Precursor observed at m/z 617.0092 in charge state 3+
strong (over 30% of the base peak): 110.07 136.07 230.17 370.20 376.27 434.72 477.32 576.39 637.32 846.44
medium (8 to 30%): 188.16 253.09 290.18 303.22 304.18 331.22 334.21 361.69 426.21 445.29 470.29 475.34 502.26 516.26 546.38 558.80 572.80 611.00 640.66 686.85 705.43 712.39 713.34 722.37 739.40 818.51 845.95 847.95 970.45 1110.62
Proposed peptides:
#1 (tmt)-TRHDEYLEVTK(tmt)	99%
Chemical formula: C76[13C]8H135N19[15N]2O25
Theoretical neutral mass: 1848.0147 Da
Explained intensity: 75%
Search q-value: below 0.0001
Observed mass: 1848.006 Da
Order not shown by the fragments: R2-D4
Matched peaks: 230.17 (tag ion); 370.20 (b4²⁺); 376.27 (y1); 637.32 (b8²⁺); 477.32 (y2); 110.07 (immonium H); 576.39 (y3); 434.72 (b5²⁺); 136.07 (immonium Y); 705.43 (y4); 331.22 (b1); 361.69 (b4-NH3²⁺); 572.80 (b7²⁺); 470.29 (b2-NH3); 426.21 (b5-NH3²⁺); 516.26 (b6²⁺); 611.00 (precursor-H2O³⁺); 686.85 (b9²⁺); 1110.62 (y7); 303.22 (a1); 739.40 (b4); 253.09 (internal HD); 722.37 (b4-NH3); 304.18 (b3-NH3²⁺); 818.51 (y5)

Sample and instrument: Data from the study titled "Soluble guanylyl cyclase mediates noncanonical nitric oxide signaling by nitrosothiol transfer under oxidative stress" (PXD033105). The study's record names Mus musculus and Rattus norvegicus. The study asks how soluble guanylyl cyclase (GC1) alpha subunit transfers nitrosothiols to other proteins (transnitrosation) under oxidative stress, including to oxidized thioredoxin 1 and RhoA. Cysteine S-nitrosation targets were identified by TMT-labelled quantitative proteomics with biotin-switch enrichment of modified peptides. The proteins were cleaved with trypsin. Instrument: Q Exactive HF.